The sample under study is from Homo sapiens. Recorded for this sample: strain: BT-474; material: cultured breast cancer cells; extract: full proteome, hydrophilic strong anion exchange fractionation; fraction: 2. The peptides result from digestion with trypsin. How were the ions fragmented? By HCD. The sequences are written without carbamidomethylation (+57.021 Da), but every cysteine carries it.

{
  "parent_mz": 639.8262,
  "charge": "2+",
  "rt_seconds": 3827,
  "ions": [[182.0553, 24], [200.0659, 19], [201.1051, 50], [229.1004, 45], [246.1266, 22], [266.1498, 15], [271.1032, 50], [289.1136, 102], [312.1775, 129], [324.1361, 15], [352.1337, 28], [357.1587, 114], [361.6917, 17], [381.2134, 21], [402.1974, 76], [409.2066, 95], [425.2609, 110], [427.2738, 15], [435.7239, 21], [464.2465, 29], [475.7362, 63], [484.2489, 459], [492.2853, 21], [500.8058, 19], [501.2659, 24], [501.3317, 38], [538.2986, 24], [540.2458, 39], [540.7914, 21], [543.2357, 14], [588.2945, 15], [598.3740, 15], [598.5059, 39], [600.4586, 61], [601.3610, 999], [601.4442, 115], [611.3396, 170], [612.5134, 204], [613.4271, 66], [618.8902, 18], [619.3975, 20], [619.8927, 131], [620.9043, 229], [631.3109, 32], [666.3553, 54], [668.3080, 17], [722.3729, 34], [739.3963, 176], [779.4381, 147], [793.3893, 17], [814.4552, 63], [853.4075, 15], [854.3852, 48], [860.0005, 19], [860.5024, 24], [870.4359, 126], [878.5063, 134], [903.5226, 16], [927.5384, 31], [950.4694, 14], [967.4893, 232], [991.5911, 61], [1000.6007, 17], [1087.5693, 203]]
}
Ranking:
- [-17.0265]-QSLPMQWLHR | high, 99%
Elemental formula: C58H87N17O14S | Stretches of unproven order: Q1-S2, H9-R10
Peak assignments:
312.1775: y2
357.1587: internal-PMQ
361.6917: y5-NH3(2+)
381.2134: a4
409.2066: b4
425.2609: y3
435.7239: y6(2+)
475.7362: y7-NH3(2+)
484.2489: y7(2+)
540.2458: b5
540.7914: y8(2+)
543.2357: internal-PMQW
611.3396: y4
631.3109: parent-NH3(2+)
668.3080: b6
722.3729: y5-NH3
739.3963: y5
853.4075: y6-NH3
854.3852: b7
870.4359: y6
950.4694: y7-NH3